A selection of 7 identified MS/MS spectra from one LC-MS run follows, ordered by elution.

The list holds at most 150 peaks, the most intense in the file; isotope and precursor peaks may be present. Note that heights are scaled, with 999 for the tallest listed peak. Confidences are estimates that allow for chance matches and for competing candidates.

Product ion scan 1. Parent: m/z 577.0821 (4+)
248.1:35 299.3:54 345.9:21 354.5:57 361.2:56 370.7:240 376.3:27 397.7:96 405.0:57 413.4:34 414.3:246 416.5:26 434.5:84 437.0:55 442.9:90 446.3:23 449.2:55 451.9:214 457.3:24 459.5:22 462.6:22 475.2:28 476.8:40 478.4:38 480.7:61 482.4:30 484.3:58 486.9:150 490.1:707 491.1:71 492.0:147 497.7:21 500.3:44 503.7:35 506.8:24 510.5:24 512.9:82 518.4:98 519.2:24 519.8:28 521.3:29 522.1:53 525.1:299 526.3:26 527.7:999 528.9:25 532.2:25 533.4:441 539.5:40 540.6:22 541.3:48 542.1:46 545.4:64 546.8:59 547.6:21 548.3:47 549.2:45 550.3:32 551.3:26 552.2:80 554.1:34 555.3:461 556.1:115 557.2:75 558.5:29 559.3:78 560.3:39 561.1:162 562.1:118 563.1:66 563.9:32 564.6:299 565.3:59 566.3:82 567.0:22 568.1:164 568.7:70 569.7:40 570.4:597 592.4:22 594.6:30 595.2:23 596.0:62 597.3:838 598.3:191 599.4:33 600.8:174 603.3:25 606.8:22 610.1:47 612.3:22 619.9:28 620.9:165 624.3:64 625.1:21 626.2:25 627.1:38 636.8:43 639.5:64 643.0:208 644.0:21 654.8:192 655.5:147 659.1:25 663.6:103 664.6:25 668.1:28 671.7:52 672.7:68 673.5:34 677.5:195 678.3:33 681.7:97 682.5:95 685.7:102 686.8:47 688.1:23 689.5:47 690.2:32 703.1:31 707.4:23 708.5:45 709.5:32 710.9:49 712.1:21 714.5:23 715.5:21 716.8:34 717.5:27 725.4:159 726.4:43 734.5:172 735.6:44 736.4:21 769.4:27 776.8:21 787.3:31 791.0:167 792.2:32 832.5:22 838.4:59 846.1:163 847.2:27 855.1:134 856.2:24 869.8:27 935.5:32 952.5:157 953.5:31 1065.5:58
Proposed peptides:
1) (tmt)-GK(tmt)LTNHMINLQPSHTR - 99%
Modifications: a TMT 6/10/11-plex tag on the N-terminus and a TMT 6/10/11-plex tag on K2
Calculated monoisotopic mass: 2304.2890 Da
Intensity explained: 43%
Backbone bonds with an ion: 8 of 15
Annotation:
486.9: b5++
490.1: b9+++
500.3: y4
527.7: b10+++
533.4: y9++
555.3: b6++
570.4: b11+++
597.3: y5
598.3: y5 13C
620.9: b7++
677.5: b8++ or b14+++
725.4: y6
726.4: y6 13C
734.5: b9++
791.0: b10++
846.1: b11-H2O++
855.1: b11++
952.5: y8
953.5: y8 13C

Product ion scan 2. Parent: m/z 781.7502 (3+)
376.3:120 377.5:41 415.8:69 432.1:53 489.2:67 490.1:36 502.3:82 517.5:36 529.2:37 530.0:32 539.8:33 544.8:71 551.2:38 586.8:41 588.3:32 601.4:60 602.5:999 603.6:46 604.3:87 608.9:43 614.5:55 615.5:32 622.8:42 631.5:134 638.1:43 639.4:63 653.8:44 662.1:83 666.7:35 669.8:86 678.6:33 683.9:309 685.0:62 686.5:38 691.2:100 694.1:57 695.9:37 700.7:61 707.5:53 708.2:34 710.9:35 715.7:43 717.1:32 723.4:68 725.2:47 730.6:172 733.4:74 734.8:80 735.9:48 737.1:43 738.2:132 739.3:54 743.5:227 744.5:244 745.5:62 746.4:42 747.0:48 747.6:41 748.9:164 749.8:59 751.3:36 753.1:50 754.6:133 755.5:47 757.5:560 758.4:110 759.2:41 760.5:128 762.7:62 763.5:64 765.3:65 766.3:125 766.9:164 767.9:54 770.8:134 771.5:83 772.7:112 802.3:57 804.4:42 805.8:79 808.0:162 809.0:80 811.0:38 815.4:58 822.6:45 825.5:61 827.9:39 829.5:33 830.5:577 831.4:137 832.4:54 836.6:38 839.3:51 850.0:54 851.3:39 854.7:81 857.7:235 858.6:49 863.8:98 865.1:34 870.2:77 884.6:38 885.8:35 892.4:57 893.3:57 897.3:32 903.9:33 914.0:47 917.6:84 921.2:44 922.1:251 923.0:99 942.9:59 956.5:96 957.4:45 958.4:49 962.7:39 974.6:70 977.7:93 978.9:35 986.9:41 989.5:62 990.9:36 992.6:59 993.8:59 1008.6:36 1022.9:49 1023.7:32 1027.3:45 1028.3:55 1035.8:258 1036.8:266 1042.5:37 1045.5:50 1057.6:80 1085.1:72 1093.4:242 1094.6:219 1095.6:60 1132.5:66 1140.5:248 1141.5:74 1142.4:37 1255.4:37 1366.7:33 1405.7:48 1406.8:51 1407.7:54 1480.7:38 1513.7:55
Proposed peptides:
1) (tmt)-EK(tmt)FPQDYFPEC(nem)K(tmt) - 99%
Modifications: a TMT 6/10/11-plex tag on the N-terminus, a TMT 6/10/11-plex tag on K2, N-ethylmaleimide on C11 and a TMT 6/10/11-plex tag on K12
Calculated monoisotopic mass: 2342.2225 Da
Intensity explained: 26%
Backbone bonds with an ion: 7 of 11
Annotation:
376.3: y1
377.5: y1 13C
602.5: b6++
604.3: y2
683.9: b7++
733.4: y3
757.5: b8++
830.5: y4
831.4: y4 13C
977.7: y5
978.9: y5 13C
1140.5: y6
1141.5: y6 13C
1480.7: y9

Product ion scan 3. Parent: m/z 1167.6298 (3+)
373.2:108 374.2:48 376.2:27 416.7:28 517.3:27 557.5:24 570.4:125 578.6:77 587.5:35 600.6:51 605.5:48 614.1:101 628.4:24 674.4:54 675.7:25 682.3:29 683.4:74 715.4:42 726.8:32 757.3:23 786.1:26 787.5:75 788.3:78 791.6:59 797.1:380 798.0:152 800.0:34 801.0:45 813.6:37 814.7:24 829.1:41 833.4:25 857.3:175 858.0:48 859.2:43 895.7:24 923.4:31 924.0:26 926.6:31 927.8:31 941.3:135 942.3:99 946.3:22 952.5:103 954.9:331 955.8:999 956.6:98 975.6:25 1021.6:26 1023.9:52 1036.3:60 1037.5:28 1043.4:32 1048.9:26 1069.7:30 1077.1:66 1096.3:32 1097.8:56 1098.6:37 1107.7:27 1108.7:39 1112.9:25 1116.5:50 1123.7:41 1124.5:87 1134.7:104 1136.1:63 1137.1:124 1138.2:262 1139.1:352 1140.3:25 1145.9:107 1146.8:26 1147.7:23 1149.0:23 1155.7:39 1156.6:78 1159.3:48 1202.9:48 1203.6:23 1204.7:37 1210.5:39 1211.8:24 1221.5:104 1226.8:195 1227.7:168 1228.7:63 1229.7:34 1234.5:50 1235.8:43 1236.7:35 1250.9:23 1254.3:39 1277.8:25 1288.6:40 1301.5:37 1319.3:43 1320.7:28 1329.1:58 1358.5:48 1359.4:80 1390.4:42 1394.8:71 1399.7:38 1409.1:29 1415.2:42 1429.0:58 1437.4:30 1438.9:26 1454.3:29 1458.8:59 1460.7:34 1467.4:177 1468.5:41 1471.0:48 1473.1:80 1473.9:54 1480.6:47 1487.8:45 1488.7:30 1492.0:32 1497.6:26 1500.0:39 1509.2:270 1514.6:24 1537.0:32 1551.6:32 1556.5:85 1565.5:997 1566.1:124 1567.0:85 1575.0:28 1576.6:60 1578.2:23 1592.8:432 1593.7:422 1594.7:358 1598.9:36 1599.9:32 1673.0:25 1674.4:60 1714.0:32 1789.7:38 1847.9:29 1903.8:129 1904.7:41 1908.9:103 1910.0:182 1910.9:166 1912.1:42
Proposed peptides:
1) (tmt)-K(tmt)LISPASAPGSMGGPVPGNNSSSSFSAAIPTR - 90%
Modifications: a TMT 6/10/11-plex tag on the N-terminus and a TMT 6/10/11-plex tag on K1
Calculated monoisotopic mass: 3499.8499 Da
Intensity explained: 26%
Backbone bonds with an ion: 12 of 31
Annotation:
373.2: y3
587.5: b1
614.1: b8++
628.4: y6
715.4: y7
797.1: y16++
813.6: b3
814.7: b3 13C
857.3: b14++
954.9: b16++
1123.7: y11
1137.1: b20-H2O++
1138.2: y24++
1145.9: b20++
1155.7: b7
1210.5: y12
1226.8: b8
1227.7: b8 13C
1592.8: y16
1593.7: y16 13C
1598.9: b12
1599.9: b12 13C
1908.9: b16

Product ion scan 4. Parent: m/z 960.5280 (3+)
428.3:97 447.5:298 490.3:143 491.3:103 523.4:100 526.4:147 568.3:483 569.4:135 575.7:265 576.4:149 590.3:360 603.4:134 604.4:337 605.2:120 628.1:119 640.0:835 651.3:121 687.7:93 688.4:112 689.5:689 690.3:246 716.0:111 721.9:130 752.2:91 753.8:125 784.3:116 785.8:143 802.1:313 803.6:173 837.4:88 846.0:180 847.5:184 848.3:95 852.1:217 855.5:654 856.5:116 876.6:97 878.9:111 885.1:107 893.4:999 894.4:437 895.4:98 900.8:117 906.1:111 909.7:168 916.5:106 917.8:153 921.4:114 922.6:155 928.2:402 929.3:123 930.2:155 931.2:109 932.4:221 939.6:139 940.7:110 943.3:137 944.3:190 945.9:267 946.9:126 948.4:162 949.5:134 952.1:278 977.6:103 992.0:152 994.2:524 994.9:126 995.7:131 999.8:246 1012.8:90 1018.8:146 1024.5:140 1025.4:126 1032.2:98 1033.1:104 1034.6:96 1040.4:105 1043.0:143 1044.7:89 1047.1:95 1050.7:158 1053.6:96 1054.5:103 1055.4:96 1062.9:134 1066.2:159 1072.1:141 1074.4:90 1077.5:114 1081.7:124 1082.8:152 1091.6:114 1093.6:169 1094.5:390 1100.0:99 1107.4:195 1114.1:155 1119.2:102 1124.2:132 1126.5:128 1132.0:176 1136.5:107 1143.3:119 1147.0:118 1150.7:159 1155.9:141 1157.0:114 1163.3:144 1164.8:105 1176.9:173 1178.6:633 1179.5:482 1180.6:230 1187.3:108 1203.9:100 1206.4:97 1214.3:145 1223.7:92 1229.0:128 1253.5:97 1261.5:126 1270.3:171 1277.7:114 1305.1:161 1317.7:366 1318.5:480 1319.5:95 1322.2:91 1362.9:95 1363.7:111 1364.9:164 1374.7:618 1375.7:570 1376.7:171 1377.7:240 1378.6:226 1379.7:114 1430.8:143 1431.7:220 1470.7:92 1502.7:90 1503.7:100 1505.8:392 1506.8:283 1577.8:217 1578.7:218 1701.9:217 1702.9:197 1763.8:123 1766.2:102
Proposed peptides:
1) (tmt)-AVQGGAAAPVVGAVQPVPGMPPMPQAPR - 90%
Modifications: a TMT 6/10/11-plex tag on the N-terminus
Calculated monoisotopic mass: 2878.5513 Da
Intensity explained: 34%
Backbone bonds with an ion: 10 of 27
Annotation:
568.3: y5
569.4: y5 13C
590.3: y11++
604.4: b12++
689.5: b14++
802.1: b16++
837.4: b8-H2O or y16++
855.5: b8
856.5: b8 13C
893.4: y8
894.4: y8 13C
994.2: b20++
1024.5: y9
1034.6: b10-NH3
1150.7: b11
1178.6: y11
1179.5: y11 13C
1277.7: y12
1374.7: y13
1375.7: y13 13C
1377.7: b14
1378.6: b14 13C
1502.7: y14
1503.7: y14 13C
1505.8: b15
1506.8: b15 13C
1701.9: b17
1702.9: b17 13C

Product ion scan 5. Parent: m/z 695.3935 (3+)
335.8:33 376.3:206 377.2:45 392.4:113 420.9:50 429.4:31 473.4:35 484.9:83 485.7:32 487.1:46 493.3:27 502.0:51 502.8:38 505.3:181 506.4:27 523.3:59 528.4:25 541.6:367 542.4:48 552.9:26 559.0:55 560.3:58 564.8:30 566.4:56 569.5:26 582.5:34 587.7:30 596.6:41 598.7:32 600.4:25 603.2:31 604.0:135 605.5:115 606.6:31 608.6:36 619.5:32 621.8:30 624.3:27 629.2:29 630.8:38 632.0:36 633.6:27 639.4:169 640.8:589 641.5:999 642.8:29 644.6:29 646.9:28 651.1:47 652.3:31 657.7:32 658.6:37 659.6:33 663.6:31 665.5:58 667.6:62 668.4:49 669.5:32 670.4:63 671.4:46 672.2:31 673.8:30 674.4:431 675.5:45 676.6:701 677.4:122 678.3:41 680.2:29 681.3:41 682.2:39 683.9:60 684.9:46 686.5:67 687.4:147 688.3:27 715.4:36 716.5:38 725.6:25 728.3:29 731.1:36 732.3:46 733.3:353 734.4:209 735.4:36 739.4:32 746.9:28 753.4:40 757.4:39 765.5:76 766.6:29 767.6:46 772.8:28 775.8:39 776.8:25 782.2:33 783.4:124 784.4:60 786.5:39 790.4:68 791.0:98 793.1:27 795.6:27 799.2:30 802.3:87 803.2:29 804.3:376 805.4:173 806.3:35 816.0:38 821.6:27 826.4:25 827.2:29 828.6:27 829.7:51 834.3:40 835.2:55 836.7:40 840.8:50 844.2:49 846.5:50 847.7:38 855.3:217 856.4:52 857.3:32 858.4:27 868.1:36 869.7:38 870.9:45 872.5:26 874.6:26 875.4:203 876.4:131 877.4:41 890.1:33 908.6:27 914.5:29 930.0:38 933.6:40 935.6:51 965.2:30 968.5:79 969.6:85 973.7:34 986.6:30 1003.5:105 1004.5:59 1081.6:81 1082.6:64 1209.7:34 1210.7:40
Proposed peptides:
1) (tmt)-LQQALGQLQAAC(nem)EK(tmt) - 99%
Modifications: a TMT 6/10/11-plex tag on the N-terminus, N-ethylmaleimide on C12 and a TMT 6/10/11-plex tag on K14
Calculated monoisotopic mass: 2083.1502 Da
Intensity explained: 42%
Backbone bonds with an ion: 9 of 13
Annotation:
376.3: y1
377.2: y1 13C
392.4: b5++
484.9: b7++
505.3: y2
506.4: y2 13C
541.6: b8++
605.5: b9++
640.8: b10++
670.4: b4
676.6: b11++
733.3: y3
734.4: y3 13C
783.4: b5
784.4: b5 13C
804.3: y4
805.4: y4 13C
855.3: b13++
875.4: y5
876.4: y5 13C
968.5: b7
1003.5: y6
1004.5: y6 13C
1081.6: b8
1082.6: b8 13C
1209.7: b9

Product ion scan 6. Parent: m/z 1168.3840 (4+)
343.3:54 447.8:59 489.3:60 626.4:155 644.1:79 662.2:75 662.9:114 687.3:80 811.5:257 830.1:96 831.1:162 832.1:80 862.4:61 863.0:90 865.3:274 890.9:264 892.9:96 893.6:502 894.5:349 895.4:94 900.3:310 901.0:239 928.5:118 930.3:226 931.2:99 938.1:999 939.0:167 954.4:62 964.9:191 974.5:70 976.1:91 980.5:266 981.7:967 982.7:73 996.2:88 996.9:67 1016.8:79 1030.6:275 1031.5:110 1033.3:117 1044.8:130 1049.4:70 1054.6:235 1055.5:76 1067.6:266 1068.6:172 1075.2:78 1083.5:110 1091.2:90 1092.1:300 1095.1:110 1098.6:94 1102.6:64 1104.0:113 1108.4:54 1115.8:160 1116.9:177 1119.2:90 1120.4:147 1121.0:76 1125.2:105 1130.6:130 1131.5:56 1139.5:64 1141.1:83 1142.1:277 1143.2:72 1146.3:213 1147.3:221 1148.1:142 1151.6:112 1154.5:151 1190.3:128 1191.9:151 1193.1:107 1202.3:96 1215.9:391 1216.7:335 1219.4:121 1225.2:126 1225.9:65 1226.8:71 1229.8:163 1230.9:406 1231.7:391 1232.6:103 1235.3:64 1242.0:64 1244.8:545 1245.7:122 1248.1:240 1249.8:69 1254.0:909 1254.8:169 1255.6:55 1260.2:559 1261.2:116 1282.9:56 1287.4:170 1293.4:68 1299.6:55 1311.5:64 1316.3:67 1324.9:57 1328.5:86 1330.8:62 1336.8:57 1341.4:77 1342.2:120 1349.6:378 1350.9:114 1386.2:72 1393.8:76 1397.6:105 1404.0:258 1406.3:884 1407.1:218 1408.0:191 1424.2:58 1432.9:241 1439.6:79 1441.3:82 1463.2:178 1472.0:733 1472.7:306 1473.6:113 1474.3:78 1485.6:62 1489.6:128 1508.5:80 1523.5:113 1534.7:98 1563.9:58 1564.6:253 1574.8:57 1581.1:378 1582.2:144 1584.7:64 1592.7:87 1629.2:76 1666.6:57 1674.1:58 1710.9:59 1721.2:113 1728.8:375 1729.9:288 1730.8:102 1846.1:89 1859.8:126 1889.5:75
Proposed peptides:
1) (tmt)-K(tmt)K(tmt)LDDQSEDEALELEGPLIMPGSGSIYSSPGLYSK(tmt) - 99%
Modifications: a TMT 6/10/11-plex tag on the N-terminus, a TMT 6/10/11-plex tag on K1, a TMT 6/10/11-plex tag on K2 and a TMT 6/10/11-plex tag on K35
Calculated monoisotopic mass: 4669.4860 Da
Intensity explained: 40%
Backbone bonds with an ion: 15 of 34
Annotation:
626.4: y3
893.6: y6
894.5: y6 13C
900.3: b18+++
938.1: b19+++
980.5: y7
981.7: b20+++
1030.6: b12++
1067.6: y8
1068.6: y8 13C
1092.1: y19++
1095.1: b13++
1151.6: b14++
1230.9: y9
1231.7: y9 13C
1242.0: y22++
1244.8: b16++
1260.2: b29+++
1293.4: b17++
1349.6: b18++
1406.3: b19++
1472.0: b20++
1574.8: y13
1592.7: b23++
1710.9: y15-H2O
1721.2: b26++
1728.8: y15
1729.9: y15 13C
1846.1: b28++
1859.8: y16
1889.5: b29++

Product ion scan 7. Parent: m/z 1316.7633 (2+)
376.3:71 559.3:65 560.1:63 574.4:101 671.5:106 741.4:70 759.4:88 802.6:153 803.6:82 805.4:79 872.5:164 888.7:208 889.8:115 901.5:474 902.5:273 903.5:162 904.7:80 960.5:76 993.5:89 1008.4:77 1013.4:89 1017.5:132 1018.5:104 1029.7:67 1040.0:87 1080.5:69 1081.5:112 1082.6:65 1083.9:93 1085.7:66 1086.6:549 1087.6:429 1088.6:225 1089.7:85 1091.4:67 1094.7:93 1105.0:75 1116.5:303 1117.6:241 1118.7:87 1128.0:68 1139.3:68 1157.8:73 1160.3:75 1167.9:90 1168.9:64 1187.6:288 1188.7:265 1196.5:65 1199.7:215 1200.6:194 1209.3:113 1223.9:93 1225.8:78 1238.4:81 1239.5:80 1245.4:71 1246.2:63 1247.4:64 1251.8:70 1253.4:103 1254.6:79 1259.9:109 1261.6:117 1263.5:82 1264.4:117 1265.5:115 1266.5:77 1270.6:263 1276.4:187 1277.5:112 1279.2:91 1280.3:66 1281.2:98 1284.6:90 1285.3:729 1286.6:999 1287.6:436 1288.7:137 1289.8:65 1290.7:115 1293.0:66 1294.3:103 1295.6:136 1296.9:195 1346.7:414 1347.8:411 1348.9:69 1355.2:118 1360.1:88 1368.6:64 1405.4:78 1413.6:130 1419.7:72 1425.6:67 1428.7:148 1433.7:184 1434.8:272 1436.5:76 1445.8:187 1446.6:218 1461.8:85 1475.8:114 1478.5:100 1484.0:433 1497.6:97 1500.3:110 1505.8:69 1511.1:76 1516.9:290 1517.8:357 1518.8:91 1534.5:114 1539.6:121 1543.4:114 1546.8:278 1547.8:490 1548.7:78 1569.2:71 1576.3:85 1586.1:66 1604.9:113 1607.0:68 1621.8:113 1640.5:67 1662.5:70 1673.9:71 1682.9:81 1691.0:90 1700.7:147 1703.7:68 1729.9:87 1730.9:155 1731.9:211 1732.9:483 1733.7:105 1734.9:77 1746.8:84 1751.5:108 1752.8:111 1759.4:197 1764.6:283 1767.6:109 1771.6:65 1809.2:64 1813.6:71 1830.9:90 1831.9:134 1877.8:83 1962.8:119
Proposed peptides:
1) (tmt)-ISAGLMTGGVAVFIGQPTEVVK(tmt) - 99%
Modifications: a TMT 6/10/11-plex tag on the N-terminus and a TMT 6/10/11-plex tag on K22
Calculated monoisotopic mass: 2631.5075 Da
Intensity explained: 35%
Backbone bonds with an ion: 14 of 21
Annotation:
376.3: y1
574.4: y3
671.5: b5
901.5: y6
902.5: y6 13C
960.5: b8
1017.5: b9
1018.5: b9 13C
1029.7: y7
1086.6: y8
1087.6: y8 13C
1116.5: b10
1117.6: b10 13C
1187.6: b11
1188.7: b11 13C
1199.7: y9
1200.6: y9 13C
1286.6: b12
1287.6: b12 13C
1346.7: y10
1347.8: y10 13C
1428.7: y11-NH3
1433.7: b13
1445.8: y11
1516.9: y12
1546.8: b14
1729.9: y15
1731.9: b16
1830.9: y16

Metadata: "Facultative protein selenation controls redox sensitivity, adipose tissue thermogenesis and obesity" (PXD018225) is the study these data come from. Material from Mus musculus was analysed. Proteins were cut into peptides with trypsin. Fragmentation was carried out by CID, with LTQ Orbitrap Velos as the instrument. Fragments were measured at unit resolution, so match them within 0.5 m/z.